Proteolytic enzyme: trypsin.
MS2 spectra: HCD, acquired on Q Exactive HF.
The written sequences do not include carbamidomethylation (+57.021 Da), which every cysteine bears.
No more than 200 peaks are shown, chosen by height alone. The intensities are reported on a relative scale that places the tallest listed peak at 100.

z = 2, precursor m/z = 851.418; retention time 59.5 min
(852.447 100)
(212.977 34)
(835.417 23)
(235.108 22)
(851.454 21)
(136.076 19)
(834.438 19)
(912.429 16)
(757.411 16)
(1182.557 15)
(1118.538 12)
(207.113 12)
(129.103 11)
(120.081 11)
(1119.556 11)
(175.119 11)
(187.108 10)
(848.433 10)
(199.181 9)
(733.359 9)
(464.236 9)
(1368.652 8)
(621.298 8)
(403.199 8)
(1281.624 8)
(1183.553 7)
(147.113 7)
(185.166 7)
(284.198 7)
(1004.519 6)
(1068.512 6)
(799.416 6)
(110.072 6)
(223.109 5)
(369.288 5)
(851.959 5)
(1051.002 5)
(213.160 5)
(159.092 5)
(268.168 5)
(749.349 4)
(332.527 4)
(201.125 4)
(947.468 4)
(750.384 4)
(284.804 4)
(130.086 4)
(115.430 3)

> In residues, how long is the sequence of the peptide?
Peptide length = 15 residues.

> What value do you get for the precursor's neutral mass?
The neutral mass is 1700.821 Da, from (m/z − 1.00728) × 2.

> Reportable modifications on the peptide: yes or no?
Yes: oxidation on M13.

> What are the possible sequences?
AYVSVNGVYQGLM(ox)ER (0.99)

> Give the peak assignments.
136.076 imm. Y | 175.119 y1 | 207.113 a2 | 235.108 b2 | 403.199 b4-H2O | 621.298 y5 | 749.349 y6 | 912.429 y7 | 1004.519 y9-CH4SO | 1068.512 y9 | 1182.557 y10 | 1183.553 y10 isotope | 1281.624 y11 | 1368.652 y12

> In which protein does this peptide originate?
Beta-galactosidase-1-like protein precursor (glb1l, F1QXE8), residues 440 to 454.

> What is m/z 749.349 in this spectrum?
At m/z 749.349 the ion is y6, which denotes the last 6 residues (QGLMER), charge 1+.

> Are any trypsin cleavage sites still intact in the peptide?
Missed sites: 0.

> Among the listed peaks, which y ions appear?
y1, y5, y6, y7, y9, y10, y11 and y12.